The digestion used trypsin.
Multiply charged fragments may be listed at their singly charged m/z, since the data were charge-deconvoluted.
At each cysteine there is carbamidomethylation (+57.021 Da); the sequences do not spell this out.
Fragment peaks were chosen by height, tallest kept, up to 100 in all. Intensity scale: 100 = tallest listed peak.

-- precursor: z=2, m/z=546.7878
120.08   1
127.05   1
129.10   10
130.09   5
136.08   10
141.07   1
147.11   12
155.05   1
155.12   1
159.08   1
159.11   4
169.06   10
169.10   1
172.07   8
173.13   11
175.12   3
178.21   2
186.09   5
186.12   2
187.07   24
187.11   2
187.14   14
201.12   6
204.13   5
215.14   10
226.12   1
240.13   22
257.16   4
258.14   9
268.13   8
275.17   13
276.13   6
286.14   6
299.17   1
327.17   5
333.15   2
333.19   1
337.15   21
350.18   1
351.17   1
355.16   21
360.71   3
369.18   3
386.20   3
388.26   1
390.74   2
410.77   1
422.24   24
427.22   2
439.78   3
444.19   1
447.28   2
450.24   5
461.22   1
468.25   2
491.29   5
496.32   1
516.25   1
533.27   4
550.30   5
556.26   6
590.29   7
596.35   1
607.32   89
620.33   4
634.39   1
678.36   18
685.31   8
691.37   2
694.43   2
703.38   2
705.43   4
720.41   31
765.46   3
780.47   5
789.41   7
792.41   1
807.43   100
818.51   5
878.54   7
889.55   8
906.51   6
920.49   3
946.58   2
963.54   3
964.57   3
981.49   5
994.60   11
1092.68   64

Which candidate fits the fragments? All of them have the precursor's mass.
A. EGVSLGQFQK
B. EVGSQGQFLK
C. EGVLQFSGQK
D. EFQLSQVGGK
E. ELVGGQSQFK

A (EGVSLGQFQK). Matches among the b and y ions: 12 for A, 6 for B, 7 for C, 3 for D and 3 for E.

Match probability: 99%
What each peak is: 807.43 y7; 607.32 y5; 720.41 y6; 187.07 b2; 422.24 y3; 355.16 b4-H2O; 275.17 y2; 147.11 y1; 173.13 SL-CO internal; 129.10 y1-H2O; 169.06 b2-H2O; 258.14 a3; 268.13 b3-H2O; 590.29 y5-NH3; 201.12 SL internal; 906.51 y8; 276.13 QF internal; 286.14 b3; 130.09 y1-NH3; 550.30 y4; 186.09 GQ internal; 257.16 y2-H2O; 533.27 y4-NH3; 159.11 VS-CO internal; 963.54 y9; 360.71 y6++; 386.20 SLGQ internal; 187.11 VS internal; 333.15 GQF internal; 703.38 y6-NH3; 120.08 immonium F; 169.10 VS-H2O internal; 159.08 a2; 461.22 GQFQ internal; 299.17 LGQ internal